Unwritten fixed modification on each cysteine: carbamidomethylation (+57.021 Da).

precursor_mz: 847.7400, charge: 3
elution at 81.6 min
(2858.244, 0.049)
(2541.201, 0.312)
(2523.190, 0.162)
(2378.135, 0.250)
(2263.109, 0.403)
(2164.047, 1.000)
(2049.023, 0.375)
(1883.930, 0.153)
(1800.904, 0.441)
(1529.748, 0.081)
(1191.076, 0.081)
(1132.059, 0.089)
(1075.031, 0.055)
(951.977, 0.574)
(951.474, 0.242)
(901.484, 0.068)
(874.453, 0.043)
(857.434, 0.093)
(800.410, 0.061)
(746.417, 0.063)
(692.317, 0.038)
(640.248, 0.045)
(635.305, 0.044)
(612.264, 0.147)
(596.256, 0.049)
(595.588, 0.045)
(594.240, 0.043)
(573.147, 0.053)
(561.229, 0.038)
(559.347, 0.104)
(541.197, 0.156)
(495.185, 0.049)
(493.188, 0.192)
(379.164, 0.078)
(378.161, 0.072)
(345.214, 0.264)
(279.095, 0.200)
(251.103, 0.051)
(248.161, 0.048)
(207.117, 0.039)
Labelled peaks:
mz,ion
248.161,y2 +TK
345.214,y3 +P
559.347,y5 +TI
874.453,y8 +EGE
1529.748,y13
857.434,y15 2+ +AL
1800.904,y16 +S
951.474,y17 2+ +T
2049.023,y18 +F
2164.047,y19 +D
2263.109,y20 +V
1132.059,y20 2+
2378.135,y21 +D
279.095,b2 +YD
378.161,b3 +V
493.188,b4 +D
1883.930,y17-H2O
251.103,a2
2541.201,parent
Plausible peptides:
* YDVDFTSALNSYKYEGETIPTK	confident, 99%
Mods: none; Calculated mass: 2540.1959 Da; Intensity explained: 70%; Backbone bonds with an ion: 12 of 21; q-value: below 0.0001; Taxon: Schizosaccharomyces pombe; Measured neutral mass: 2540.198 Da; Stretches of unproven order: A8-L9, N10-Y14, E15-E17, T18-I19, T21-K22

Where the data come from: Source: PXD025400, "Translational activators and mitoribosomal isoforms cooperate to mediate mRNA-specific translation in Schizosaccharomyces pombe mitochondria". The sample comes from Schizosaccharomyces pombe 927. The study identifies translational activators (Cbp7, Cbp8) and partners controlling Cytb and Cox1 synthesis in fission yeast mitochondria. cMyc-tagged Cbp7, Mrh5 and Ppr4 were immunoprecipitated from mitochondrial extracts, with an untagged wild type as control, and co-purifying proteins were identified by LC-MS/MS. Conditions of this sample: material: mitochondria; extract: anti-cMyc immunoprecipitate. The proteins underwent trypsin digestion. The experiment used timsTOF Pro as its mass spectrometer.